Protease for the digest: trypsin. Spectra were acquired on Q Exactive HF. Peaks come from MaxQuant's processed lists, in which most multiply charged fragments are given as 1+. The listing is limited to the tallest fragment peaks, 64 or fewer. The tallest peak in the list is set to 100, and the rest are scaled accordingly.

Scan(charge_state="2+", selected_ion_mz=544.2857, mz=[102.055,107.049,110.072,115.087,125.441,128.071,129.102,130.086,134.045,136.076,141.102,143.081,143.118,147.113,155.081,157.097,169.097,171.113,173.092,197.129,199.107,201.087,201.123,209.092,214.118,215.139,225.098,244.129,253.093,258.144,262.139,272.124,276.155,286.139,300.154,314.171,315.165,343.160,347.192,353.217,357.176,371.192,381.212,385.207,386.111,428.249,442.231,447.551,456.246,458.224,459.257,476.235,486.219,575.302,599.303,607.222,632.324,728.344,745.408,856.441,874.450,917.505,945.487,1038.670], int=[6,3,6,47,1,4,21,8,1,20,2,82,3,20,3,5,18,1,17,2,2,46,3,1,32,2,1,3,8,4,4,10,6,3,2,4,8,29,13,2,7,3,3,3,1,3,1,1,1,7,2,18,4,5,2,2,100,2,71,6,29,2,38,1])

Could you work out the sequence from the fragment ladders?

The precursor is at m/z 544.2857, its charge is 2+, and its neutral mass is 1086.557 Da.

y series, reading in from the C-terminus, initial value water plus a proton (19.018):
y1 147.113: +128.095 = K
y2 276.155: +129.042 = E
y3 347.192: +71.037 = A
y4 476.235: +129.043 = E
y5 575.302: +99.067 = V
y6 632.324: +57.022 = G
y7 745.408: +113.084 = L/I
y8 874.450: +129.042 = E
y9 945.487: +71.037 = A
The last y ion falls 142.08 short of MH+, which corresponds to maybe A + A

From the N-terminus, the b series, with one proton (1.007) as its origin:
b2 143.081: +142.074 = maybe A + A
b3 214.118: +71.037 = A
b4 343.160: +129.042 = E
b5 456.246: +113.086 = L/I

From these steps alone: <gap 142.074>AELGVEAEK. Any L could be I.

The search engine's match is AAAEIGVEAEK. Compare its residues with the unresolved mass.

AA weighs 142.074, for the gap of 142.074.
The peptide's calculated mass is 1086.556 Da.

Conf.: 99%
Labelled peaks: 632.324 = y(6), 143.081 = b(2), 745.408 = y(7), 115.087 = a(2), 201.087 = int(AE), 945.487 = y(9), 214.118 = b(3), 874.450 = y(8), 343.160 = b(4), 129.102 = y(1)-H2O, 147.113 = y(1), 476.235 = y(4), 173.092 = int(AE-CO), 347.192 = y(3), 272.124 = int(AAE), 130.086 = y(1)-NH3, 315.165 = a(4), 357.176 = int(GVEA), 458.224 = y(4)-H2O, 102.055 = Imm-E, 276.155 = y(2), 856.441 = y(8)-H2O, 575.302 = y(5), 157.097 = int(GV), 258.144 = y(2)-H2O, 314.171 = int(AEI), 371.192 = int(AEIG), 385.207 = int(AAEI), 143.118 = int(IG-CO), 286.139 = int(GVE), 428.249 = a(5), 300.154 = int(EIG), 171.113 = int(IG), 456.246 = b(5)